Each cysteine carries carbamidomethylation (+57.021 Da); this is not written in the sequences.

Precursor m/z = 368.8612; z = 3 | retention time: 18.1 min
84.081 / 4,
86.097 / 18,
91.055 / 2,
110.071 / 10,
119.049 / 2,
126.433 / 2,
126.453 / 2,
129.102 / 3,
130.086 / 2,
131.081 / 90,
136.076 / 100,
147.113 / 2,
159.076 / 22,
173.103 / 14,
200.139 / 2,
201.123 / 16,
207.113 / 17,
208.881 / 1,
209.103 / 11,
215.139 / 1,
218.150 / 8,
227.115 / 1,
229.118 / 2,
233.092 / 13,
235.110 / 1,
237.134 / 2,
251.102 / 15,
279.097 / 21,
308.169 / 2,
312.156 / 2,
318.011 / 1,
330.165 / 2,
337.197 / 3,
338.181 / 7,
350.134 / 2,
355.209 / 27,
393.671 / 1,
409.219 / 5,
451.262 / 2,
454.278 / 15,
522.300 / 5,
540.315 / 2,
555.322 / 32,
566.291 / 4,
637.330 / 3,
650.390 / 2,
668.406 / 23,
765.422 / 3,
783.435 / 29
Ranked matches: {"SAYDLTVHAK": 0.99}
Formula: C49H77N13O16
Calculated mass: 1103.5611 Da
Matched intensity: 91%
Bond coverage: 8 of 9
From protein: glycine--tRNA ligase (SMACR_08842, A0A8S8ZGD1)
Residues: 459-468
Taxon: Sordaria macrospora
Explained peaks:
84.081 / 4 [imm K-NH3],
86.097 / 18 [imm L/I],
91.055 / 2 [none],
110.071 / 10 [imm H],
119.049 / 2 [none],
126.433 / 2 [none],
126.453 / 2 [none],
129.102 / 3 [y(1)-H2O],
130.086 / 2 [y(1)-NH3],
131.081 / 90 [a(2)],
136.076 / 100 [imm Y],
147.113 / 2 [y(1)],
159.076 / 22 [b(2)],
173.103 / 14 [none],
200.139 / 2 [y(2)-H2O],
201.123 / 16 [y(2)-NH3],
207.113 / 17 [int AY-CO],
208.881 / 1 [none],
209.103 / 11 [int HA],
215.139 / 1 [int LT],
218.150 / 8 [y(2)],
227.115 / 1 [none],
229.118 / 2 [int DL],
233.092 / 13 [none],
235.110 / 1 [int AY],
237.134 / 2 [int VH],
251.102 / 15 [int YD-CO],
279.097 / 21 [int YD],
308.169 / 2 [int VHA],
312.156 / 2 [int DLT-H2O],
318.011 / 1 [none],
330.165 / 2 [int DLT],
337.197 / 3 [y(3)-H2O],
338.181 / 7 [y(3)-NH3],
350.134 / 2 [int AYD],
355.209 / 27 [y(3)],
393.671 / 1 [none],
409.219 / 5 [int TVHA],
451.262 / 2 [int LTVH],
454.278 / 15 [y(4)],
522.300 / 5 [none],
540.315 / 2 [none],
555.322 / 32 [y(5)],
566.291 / 4 [none],
637.330 / 3 [none],
650.390 / 2 [y(6)-H2O],
668.406 / 23 [y(6)],
765.422 / 3 [y(7)-H2O],
783.435 / 29 [y(7)]

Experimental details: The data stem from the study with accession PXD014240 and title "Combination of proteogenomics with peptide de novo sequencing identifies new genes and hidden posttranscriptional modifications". Organism of origin: Sordaria macrospora. Sample details: strain: R19027 (wild type); genotype: wild type; genome: PRJNA391581; material: mycelium; time: 7 days; medium: BMM liquid medium; method: trypsin digestion, pH 8. Proteolytic enzyme: trypsin.